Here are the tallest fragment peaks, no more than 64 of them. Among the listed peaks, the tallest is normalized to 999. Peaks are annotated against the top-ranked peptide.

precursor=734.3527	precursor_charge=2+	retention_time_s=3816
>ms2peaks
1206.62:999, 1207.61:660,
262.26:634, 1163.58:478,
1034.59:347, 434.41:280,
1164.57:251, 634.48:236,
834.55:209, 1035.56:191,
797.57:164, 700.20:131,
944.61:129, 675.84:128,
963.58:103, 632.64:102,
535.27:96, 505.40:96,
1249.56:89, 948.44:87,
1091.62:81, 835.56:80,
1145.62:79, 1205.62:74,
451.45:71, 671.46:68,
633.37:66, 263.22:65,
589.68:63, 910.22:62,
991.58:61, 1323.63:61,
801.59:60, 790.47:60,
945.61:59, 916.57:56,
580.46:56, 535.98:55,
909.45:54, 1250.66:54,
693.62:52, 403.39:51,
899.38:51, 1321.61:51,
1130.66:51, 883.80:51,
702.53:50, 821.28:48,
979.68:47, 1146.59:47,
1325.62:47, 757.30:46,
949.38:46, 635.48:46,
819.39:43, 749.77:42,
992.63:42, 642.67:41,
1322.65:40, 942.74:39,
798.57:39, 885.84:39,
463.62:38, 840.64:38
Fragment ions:
262.26  y2 +SR
671.46  y5 +FFD
834.55  y6 +Y
963.58  y7 +E
1034.59  y8 +A
434.41  b1 +(+304.21)-E
505.40  b2 +A
634.48  b3 +E
797.57  b4 +Y
944.61  b5 +F
1091.62  b6 +F
1206.62  b7 +D
916.57  a5
635.48  b3 isotope
798.57  b4 isotope
835.56  y6 isotope
1035.56  y8 isotope
1207.61  b7 isotope
Rank 1: (+304.21)-EAEYFFDSR
Reliability: 0.99
Alternatives: none in contention
Mods: an iTRAQ 8-plex tag on the N-terminus
Calculated monoisotopic mass: 1466.6985 Da
Mass error: -5.2 ppm
Explained intensity: 57%
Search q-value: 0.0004
Source protein: RNA uridylyltransferase (Tut4, A0A8I6GFX3)
Position in protein: 1292-1300
Measured neutral mass: 1466.691 Da
Order not shown by the fragments: S8-R9

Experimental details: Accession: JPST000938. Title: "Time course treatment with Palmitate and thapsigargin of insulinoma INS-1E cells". Species: Rattus rattus. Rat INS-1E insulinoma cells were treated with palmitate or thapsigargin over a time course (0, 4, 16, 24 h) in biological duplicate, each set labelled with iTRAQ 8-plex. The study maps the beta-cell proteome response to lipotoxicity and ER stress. Protease: trypsin. Fragment spectra were generated by CID and measured on LTQ Orbitrap Velos. Fragment masses are of low resolution, good to about 0.5 m/z.